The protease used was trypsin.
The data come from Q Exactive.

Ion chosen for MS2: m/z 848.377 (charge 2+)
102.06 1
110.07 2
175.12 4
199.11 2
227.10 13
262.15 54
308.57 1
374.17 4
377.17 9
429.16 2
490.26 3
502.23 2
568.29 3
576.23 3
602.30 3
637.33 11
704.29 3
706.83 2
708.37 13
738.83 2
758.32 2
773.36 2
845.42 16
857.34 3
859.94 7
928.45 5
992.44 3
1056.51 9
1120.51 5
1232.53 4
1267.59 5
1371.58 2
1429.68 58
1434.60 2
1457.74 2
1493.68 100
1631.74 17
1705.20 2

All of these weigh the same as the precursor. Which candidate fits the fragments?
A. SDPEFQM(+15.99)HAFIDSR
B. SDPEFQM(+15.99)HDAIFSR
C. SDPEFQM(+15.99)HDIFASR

Best fit: A
How many b and y ions match? 15 for A, 12 for B and 12 for C.

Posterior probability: 99%
Fragment assignments:
y1 175.12
y2 262.15
y3 377.17
y4 490.26
y5 637.33
y6 708.37
y7 845.42
y8 992.44
y9 1120.51
y10 1267.59
y12 1493.68
b4 429.16
b5 576.23
b6 704.29
b12 1434.60
y12-CH4SO 1429.68
y12-NH3(2+) 738.83
internal-PE-CO 199.11
internal-PE 227.10
internal-PEF 374.17
internal-PEFQ 502.23
imm E 102.06
imm H 110.07